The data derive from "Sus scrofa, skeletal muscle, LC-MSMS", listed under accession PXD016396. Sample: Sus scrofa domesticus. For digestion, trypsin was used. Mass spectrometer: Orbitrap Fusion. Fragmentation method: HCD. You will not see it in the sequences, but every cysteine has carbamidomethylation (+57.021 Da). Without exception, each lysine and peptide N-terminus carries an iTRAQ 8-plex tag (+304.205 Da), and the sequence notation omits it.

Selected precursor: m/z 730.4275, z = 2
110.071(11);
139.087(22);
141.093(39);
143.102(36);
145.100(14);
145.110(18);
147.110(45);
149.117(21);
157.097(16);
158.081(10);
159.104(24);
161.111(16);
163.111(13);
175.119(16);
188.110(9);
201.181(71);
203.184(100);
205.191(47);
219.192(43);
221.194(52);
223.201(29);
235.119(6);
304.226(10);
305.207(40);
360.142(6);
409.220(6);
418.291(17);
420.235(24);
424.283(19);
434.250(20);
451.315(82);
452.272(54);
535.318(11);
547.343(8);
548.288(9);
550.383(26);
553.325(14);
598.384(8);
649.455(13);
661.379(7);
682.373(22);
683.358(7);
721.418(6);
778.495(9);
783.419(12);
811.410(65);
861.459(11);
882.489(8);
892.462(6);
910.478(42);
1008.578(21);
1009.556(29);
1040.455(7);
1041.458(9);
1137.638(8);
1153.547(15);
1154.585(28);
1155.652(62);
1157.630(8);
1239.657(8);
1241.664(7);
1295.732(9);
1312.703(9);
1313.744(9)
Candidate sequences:
  FTEEVVK 0.99
Monoisotopic mass: 1458.8544 Da
Matched intensity: 27%
Bond coverage: 6 of 6
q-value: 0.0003
Measured neutral mass: 1458.840 Da
Order taken from the database: none
Ions assigned:
424.283 → a1
451.315 → y1
535.318 → b2-H2O
550.383 → y2
553.325 → b2
649.455 → y3
682.373 → b3
721.418 → parent-H2O++
778.495 → y4
783.419 → a4
811.410 → b4
882.489 → a5
892.462 → b5-H2O
910.478 → b5
1008.578 → y6
1009.556 → b6